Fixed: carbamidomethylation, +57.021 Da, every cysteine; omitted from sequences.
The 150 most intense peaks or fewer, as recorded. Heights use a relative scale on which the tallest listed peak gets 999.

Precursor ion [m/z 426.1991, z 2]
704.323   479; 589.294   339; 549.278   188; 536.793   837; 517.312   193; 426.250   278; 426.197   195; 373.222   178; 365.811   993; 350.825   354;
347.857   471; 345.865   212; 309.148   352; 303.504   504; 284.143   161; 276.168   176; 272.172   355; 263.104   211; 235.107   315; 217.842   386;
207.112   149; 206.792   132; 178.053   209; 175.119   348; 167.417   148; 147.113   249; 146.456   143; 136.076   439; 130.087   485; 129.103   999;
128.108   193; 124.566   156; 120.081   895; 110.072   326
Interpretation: FDESPTR
Estimated probability: 95%
Elemental formula: C36H54N10O14; Monoisotopic mass: 850.3821 Da; Bond coverage: 5 of 6; Protein: IMP dehydrogenase (KB449_17555, A0ABT6TIX2); Stretches of unproven order: E3-S4
Interpreted peaks: 175.119 is y(1), 276.168 is y(2), 373.222 is y(3), 589.294 is y(5), 704.323 is y(6), 263.104 is b(2), 235.107 is a(2), 426.197 is prec^2, 120.081 is Imm-F

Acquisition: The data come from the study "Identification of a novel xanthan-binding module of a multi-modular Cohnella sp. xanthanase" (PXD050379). Species of origin: Cohnella sp. Sample conditions: strain: 56 VKM B-36720; genome: JAZDQE000000000; material: culture supernatant (secretome); extract: in-gel tryptic digest. The proteins had been digested by trypsin. The mass spectrometer used was Q Exactive HF, with HCD as the fragmentation method.